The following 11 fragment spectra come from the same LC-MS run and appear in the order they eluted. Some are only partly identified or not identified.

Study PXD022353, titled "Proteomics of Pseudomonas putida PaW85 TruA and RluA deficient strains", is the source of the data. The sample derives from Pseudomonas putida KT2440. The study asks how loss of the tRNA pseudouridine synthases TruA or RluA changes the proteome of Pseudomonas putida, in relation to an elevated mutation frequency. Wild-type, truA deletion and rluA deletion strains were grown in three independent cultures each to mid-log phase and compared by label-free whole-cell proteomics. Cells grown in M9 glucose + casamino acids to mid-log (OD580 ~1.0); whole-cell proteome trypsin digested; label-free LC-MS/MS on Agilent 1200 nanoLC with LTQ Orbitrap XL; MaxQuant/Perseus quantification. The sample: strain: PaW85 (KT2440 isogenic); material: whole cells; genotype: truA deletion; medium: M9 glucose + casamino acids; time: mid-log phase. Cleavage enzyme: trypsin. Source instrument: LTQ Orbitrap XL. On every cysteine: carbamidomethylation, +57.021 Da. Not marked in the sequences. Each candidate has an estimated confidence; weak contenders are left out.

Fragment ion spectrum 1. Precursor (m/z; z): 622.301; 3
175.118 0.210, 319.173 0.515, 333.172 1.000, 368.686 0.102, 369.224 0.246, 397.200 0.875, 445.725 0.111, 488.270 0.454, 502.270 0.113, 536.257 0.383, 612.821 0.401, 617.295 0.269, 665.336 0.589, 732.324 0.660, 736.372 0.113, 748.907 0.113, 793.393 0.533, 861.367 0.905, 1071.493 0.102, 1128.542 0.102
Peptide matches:
1. LREEHAGPLEDQEANR via the M+1 peak (99%)
Monoisotopic mass: 1862.8871 Da
Intensity explained: 78%
Interpreted peaks: 175.118 is y1, 333.172 is b5 2+, 368.686 is b6 2+, 397.200 is b7 2+, 445.725 is b8 2+, 502.270 is b9 2+, 536.257 is y9 2+, 617.295 is y5, 665.336 is b5, 732.324 is y6, 736.372 is b6, 793.393 is b7, 861.367 is y7, 1071.493 is y9, 1128.542 is y10

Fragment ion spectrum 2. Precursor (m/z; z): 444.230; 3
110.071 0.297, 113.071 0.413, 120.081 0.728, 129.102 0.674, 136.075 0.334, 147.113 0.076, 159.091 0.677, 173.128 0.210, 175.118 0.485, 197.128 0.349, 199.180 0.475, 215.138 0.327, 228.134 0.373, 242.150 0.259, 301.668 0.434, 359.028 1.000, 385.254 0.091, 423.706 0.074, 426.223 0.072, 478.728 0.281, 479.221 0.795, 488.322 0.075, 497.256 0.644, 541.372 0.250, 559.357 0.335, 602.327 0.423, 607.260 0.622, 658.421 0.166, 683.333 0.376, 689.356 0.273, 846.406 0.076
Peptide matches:
1. ELIQYWANHR via the M+1 peak (99%)
Monoisotopic mass: 1328.6626 Da
Intensity explained: 36%
Interpreted peaks: 110.071 is H immonium, 136.075 is Y immonium, 159.091 is W immonium, 175.118 is y1, 215.138 is a2, 423.706 is y6 2+, 426.223 is y3, 479.221 is y7-NH3 2+, 497.256 is y4, 683.333 is y5, 846.406 is y6

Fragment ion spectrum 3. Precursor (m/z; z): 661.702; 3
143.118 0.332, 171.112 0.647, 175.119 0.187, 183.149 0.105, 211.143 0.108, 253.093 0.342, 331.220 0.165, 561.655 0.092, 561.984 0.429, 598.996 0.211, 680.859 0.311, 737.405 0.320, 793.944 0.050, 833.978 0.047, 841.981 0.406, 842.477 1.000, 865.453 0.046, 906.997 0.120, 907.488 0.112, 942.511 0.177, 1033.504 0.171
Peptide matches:
1. VAEPLITLAKEDSVAN[Deamidated]RR (85%)
Monoisotopic mass: 1982.0797 Da
Intensity explained: 73%
Interpreted peaks: 143.118 is a2, 171.112 is b2, 175.119 is y1, 183.149 is int. PL-CO, 211.143 is int. PL, 331.220 is y2, 561.984 is y15 3+, 680.859 is y12 2+, 737.405 is y13 2+, 793.944 is y14 2+, 842.477 is y15 2+, 906.997 is y16 2+, 942.511 is y17 2+

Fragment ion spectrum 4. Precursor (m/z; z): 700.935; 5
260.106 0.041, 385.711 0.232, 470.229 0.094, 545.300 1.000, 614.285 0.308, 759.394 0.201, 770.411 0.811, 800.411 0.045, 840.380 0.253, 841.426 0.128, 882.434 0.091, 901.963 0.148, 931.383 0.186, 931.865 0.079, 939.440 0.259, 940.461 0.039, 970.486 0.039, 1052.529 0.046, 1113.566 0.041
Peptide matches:
1. LRDDNPEVLNNQSSYEIAAAEAEEAPQPTATR via the M+1 peak (30%)
2. LRDDNPEVLNN[Deamidated]QSSYEIAAAEAEEAPQPTATR (10%)
3. LRDDNPEVLN[Deamidated]NQSSYEIAAAEAEEAPQPTATR (10%)
Interpreted peaks, assuming the first: 385.711 is y7 2+, 470.229 is b8 2+, 545.300 is y5, 614.285 is b5, 770.411 is y7, 840.380 is b7, 939.440 is b8, 970.486 is y9, 1052.529 is b9

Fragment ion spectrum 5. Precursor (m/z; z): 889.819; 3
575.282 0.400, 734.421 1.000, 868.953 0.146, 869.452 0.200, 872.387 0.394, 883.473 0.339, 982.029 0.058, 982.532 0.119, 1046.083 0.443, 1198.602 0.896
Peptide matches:
1. RQAIGSEEVIDVRPADLLKPEMAK via the M+2 peak (60%)
Interpreted peaks: 575.282 is y5, 734.421 is y13 2+, 868.953 is b16 2+, 869.452 is b16 2+ isotope, 883.473 is parent-NH3 3+, 982.029 is b18 2+, 982.532 is b18 2+ isotope, 1046.083 is b19 2+, 1198.602 is b11

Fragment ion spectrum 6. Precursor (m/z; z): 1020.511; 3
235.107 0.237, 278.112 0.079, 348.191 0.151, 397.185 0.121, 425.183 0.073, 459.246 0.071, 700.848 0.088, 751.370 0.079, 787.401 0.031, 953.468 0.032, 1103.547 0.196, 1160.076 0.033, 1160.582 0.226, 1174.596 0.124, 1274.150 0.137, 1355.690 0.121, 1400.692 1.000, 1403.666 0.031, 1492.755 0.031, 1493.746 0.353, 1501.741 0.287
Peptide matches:
1. SFLYNIDSLVVFKQNN[Deamidated]AGTSAGQQDIAR via the M+2 peak (50%)
2. SFLYNIDSLVVFKQN[Deamidated]NAGTSAGQQDIAR via the M+2 peak (35%)
Interpreted peaks, assuming the first: 235.107 is b2, 348.191 is b3, 787.401 is y7, 953.468 is y18 2+, 1103.547 is y11, 1160.582 is y22 2+, 1174.596 is y12, 1274.150 is y24 2+, 1355.690 is y25 2+, 1403.666 is y14

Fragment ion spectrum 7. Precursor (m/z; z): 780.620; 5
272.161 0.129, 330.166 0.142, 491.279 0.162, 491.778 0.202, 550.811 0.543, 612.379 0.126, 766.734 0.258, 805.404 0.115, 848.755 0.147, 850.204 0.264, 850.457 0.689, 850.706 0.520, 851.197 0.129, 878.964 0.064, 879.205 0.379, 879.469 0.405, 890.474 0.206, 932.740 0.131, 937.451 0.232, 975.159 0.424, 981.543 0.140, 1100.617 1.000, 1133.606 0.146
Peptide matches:
1. AVTLDPNGLHVMLMGLHNQVKEGDKVPLTLTIEDAK via the M+2 peak (50%)
2. AVTLDPN[Deamidated]GLHVMLMGLHNQVKEGDKVPLTLTIEDAK via the M+1 peak (5%)
Interpreted peaks, assuming the first: 272.161 is b3, 330.166 is y6-NH3 2+, 550.811 is y10 2+, 890.474 is y8, 1100.617 is y10

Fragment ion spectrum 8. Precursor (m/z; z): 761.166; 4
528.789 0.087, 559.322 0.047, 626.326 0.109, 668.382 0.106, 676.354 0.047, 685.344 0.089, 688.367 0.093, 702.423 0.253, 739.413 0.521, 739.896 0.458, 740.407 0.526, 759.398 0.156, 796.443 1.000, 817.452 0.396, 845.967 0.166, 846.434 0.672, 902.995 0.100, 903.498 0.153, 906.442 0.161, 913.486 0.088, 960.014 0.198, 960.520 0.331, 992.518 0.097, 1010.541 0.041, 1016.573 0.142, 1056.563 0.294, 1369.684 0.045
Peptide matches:
1. IPAPAAFAPSSLNNVLGEYLAKN[Deamidated]GKTQLR (90%)
Monoisotopic mass: 3040.6346 Da
Intensity explained: 62%
Interpreted peaks: 668.382 is b7, 702.423 is y6, 739.413 is b8, 739.896 is y13 2+, 796.443 is y14 2+, 817.452 is y7, 845.967 is y15 2+, 902.995 is y16 2+, 903.498 is y16 2+ isotope, 960.014 is y17 2+, 960.520 is y17 2+ isotope, 992.518 is b11-H2O, 1010.541 is b11, 1016.573 is y9

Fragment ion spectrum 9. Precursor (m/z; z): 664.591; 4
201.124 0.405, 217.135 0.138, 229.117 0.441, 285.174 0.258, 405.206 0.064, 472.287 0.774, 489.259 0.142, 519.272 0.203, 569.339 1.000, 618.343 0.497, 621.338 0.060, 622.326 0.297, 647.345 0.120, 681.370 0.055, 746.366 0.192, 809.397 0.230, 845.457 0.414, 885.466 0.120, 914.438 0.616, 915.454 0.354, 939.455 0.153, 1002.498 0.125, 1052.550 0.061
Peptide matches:
1. VHPDVVYELVFLQAEPAQEGAWR via the M+2 peak (90%)
Monoisotopic mass: 2652.3336 Da
Intensity explained: 19%
Interpreted peaks: 489.259 is y4, 647.345 is b6, 746.366 is y6, 914.438 is y8, 939.455 is b8, 1052.550 is b9

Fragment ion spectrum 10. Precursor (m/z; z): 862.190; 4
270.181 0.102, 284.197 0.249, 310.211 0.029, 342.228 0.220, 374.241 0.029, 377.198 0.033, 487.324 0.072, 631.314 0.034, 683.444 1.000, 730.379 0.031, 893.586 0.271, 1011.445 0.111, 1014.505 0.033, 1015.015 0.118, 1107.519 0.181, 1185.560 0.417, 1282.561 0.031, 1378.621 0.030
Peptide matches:
1. GLLVEDQGAQCVFLEEFKNSDGDPLPVIVQK via the M+1 peak (30%)
2. GLLVEDQGAQCVFLDEFKNSEGDPLPVIVQK via the M+1 peak (25%)
Interpreted peaks, assuming the first: 284.197 is b3, 310.211 is int. LPV, 342.228 is y6 2+, 374.241 is y3, 487.324 is y4, 683.444 is y6, 893.586 is y8

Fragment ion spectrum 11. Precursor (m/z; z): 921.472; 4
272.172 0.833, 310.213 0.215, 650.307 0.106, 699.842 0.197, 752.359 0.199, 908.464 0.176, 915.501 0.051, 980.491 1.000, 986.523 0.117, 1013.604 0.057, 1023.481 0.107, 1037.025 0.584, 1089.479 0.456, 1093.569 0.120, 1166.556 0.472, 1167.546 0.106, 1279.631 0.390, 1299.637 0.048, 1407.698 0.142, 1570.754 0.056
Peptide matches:
1. FSADPADASAGVPLVVLIN[Deamidated]GGSASASEIVAGALQDQKR (50%)
Interpreted peaks: 310.213 is int. VPL, 915.501 is y8, 980.491 is y20 2+, 986.523 is y9, 1037.025 is y21 2+, 1089.479 is b12, 1093.569 is y22 2+, 1299.637 is b14